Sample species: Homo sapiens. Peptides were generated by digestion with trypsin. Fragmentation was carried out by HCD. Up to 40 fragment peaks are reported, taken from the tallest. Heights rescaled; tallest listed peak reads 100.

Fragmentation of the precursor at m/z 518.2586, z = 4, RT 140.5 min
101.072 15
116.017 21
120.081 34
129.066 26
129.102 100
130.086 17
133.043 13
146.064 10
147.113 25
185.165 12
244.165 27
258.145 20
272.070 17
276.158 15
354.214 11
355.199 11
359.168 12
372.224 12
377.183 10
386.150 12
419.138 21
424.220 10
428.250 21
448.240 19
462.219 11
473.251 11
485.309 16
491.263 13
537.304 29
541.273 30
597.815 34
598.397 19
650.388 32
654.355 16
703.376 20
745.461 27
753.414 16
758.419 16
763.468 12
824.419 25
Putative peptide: QFTPC(+57.02)QLLADHANSPNKK picked at isotope +1, moderate, 80%; else QFTPC(+57.02)Q(+0.98)LLADHANSPNKK, very weak, 10%
Protein: Trifunctional enzyme subunit alpha, mitochondrial (HADHA, P40939)
Residues: 743-760
Ion assignments (best match): 129.102 = y1-H2O, 120.081 = imm. F, 597.815 = y11²⁺, 541.273 = y10²⁺, 147.113 = y1, 448.240 = y8²⁺, 130.086 = y1-NH3, 654.355 = y12²⁺, 758.419 = y7, 101.072 = a1, 133.043 = imm. C(cam), 372.224 = y3-NH3, 386.150 = internal-PC(+57.02)Q, 359.168 = b3-H2O, 377.183 = b3